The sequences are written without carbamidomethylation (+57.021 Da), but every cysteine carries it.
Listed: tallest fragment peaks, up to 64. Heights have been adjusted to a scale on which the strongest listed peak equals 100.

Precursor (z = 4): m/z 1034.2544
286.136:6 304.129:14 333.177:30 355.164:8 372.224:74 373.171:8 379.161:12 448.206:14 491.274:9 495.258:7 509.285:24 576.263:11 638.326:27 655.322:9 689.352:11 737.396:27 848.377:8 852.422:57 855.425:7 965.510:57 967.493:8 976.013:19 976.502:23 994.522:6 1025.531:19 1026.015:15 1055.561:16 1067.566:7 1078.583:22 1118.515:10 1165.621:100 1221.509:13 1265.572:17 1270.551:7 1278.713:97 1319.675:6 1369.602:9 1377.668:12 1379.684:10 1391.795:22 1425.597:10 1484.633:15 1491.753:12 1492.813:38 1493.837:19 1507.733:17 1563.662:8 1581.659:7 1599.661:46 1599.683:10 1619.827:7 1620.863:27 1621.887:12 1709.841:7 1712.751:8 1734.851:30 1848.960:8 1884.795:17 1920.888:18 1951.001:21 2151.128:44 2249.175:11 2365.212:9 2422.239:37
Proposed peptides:
* SSFGPSGLDKM(ox)M(ox)VDDIGDVTVTNDGATILSLLDVEHPAGK [confident]
PTMs: oxidation on M11 and oxidation on M12 | Calculated mass: 4132.9821 Da | Precursor error: +1.6 ppm | Matched intensity: 66% | Bonds covered: 23 of 39 | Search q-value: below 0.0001 | Protein match: T-complex protein 1 subunit alpha (SMACR_01159, A0A8S8ZE46) | Location: 34-73 | Order not shown by the fragments: S1-G4, P5-D9, K10-M12, T22-A26, P37-K40
Peak annotations: 1165.621 = y11; 1278.713 = y12; 372.224 = y4; 965.510 = y9; 852.422 = y8; 1599.661 = b15; 2151.128 = y21; 1492.813 = y14; 2422.239 = y24; 737.396 = y7; 638.326 = y6; 509.285 = y5; 1391.795 = y13; 1078.583 = y10; 1951.001 = y19; 976.013 = y19 2+; 1025.531 = y20 2+; 1884.795 = b18; 1484.633 = b14; 304.129 = b3-H2O; 379.161 = b4; 2365.212 = y23; 1369.602 = b13; 1712.751 = b16; 967.493 = y19-NH3 2+; 848.377 = b9; 373.171 = internal-SGLD; 1270.551 = b12; 1581.659 = b15-H2O; 1067.566 = y21-NH3 2+

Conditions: Species of origin: Sordaria macrospora. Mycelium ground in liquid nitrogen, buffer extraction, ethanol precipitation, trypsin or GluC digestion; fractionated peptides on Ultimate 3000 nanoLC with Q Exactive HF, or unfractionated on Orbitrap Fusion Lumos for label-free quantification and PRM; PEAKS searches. Conditions of this sample: strain: R19027 (wild type); genotype: wild type; genome: PRJNA391581; material: mycelium; time: 7 days; medium: BMM liquid medium; method: trypsin digestion, pH 8. The proteins had been digested by trypsin.